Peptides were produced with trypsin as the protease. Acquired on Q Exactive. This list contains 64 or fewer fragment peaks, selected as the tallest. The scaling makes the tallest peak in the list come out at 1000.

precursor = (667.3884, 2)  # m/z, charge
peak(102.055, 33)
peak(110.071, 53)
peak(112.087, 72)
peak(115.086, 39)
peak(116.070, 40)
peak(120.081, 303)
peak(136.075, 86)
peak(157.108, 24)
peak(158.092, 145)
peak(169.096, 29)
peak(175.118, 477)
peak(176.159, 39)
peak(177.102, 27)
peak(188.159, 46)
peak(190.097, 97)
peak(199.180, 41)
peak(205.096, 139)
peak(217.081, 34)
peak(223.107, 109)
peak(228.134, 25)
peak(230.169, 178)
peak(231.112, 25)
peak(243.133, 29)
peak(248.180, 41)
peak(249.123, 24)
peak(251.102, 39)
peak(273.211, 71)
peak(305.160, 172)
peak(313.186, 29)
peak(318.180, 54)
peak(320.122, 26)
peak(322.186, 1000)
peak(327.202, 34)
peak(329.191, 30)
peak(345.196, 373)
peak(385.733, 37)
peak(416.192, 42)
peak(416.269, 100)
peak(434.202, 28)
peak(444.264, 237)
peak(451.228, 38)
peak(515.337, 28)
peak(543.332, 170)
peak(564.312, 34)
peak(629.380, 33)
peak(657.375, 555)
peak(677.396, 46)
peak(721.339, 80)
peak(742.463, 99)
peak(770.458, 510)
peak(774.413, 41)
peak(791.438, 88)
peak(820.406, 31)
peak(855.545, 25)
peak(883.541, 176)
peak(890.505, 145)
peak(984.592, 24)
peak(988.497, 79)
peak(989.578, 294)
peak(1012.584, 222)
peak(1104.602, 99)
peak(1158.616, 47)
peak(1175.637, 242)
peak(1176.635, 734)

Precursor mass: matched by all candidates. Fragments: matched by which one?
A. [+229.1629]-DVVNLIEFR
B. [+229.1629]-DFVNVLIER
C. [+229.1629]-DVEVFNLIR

A, i.e. [+229.1629]-DVVNLIEFR.

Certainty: high
Marked peaks: {"immonium E": 102.055, "immonium R-NH3": 112.087, "immonium F": 120.081, "y1-H2O": 157.108, "y1-NH3": 158.092, "y1": 175.118, "internal NL": 228.134, "intact tag": 230.169, "internal IE": 243.133, "y2-NH3": 305.160, "internal VVN": 313.186, "y2": 322.186, "internal VNL": 327.202, "b1": 345.196, "a2": 416.269, "y3-NH3": 434.202, "b2": 444.264, "y3": 451.228, "a3": 515.337, "b3": 543.332, "y4": 564.312, "a4": 629.380, "b4": 657.375, "y5": 677.396, "a5": 742.463, "b5": 770.458, "y6-NH3": 774.413, "y6": 791.438, "a6": 855.545, "b6": 883.541, "y7": 890.505, "a7": 984.592, "y8": 989.578, "b7": 1012.584}